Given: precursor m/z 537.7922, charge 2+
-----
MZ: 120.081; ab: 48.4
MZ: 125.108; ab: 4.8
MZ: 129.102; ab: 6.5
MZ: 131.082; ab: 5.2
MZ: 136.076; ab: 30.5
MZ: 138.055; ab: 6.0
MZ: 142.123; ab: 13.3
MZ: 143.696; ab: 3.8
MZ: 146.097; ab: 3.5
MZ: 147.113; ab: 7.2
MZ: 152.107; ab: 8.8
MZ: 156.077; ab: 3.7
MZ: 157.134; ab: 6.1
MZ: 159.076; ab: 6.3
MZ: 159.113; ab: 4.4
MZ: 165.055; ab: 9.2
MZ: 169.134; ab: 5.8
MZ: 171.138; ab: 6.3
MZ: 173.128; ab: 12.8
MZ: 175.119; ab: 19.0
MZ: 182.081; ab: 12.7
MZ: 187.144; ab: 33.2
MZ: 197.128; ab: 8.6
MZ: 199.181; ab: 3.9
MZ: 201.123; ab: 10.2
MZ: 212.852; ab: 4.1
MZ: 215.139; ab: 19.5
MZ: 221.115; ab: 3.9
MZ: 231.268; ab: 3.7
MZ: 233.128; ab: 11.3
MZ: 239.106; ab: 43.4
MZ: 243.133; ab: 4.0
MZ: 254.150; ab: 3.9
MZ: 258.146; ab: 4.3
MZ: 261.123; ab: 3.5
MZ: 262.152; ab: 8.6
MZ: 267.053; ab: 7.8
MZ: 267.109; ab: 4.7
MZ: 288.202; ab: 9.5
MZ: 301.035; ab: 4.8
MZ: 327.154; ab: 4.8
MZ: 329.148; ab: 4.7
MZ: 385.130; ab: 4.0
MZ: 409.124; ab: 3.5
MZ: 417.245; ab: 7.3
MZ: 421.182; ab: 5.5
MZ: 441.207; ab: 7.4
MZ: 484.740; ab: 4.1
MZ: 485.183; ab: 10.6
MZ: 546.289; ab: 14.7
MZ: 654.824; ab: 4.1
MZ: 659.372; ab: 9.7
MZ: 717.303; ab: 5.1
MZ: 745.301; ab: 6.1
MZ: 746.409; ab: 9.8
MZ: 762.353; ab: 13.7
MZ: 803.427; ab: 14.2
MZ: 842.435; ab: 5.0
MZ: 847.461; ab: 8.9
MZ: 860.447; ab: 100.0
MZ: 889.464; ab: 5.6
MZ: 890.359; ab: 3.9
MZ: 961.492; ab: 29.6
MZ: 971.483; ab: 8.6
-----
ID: LTGGSLEELR, 99%
PTMs: none | Theoretical neutral mass: 1073.5717 Da | Precursor mass error: -1.7 ppm | Intensity explained: 46% | Bond coverage: 9 of 9 | Protein: DNA-dependent protein kinase catalytic subunit (PRKDC, P78527) | Position in protein: 1702-1711 | Organism: Homo sapiens | Precursor neutral mass: 1073.570 Da | Termini: one end was not made by the enzyme | Order taken from the database: none
Assignments: internal TG-CO (131.082) | internal TG (159.076) | internal SL-CO (173.128) | y1 (175.119) | a2 (187.144) | b2-H2O (197.128) | internal SL (201.123) | b2 (215.139) | internal LE (243.133) | b3-H2O (254.150) | internal GSL (258.146) | y2 (288.202) | y3 (417.245) | y4 (546.289) | y5 (659.372) | y6 (746.409) | y7 (803.427) | y8-H2O (842.435) | y8 (860.447) | y9 (961.492)

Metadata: Sample origin: Homo sapiens. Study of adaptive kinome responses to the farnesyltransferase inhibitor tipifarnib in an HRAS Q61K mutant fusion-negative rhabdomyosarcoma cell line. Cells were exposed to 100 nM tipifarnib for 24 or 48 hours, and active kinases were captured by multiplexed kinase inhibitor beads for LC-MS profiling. Proteins were cut into peptides with trypsin. Which instrument and fragmentation? Q Exactive HF and HCD.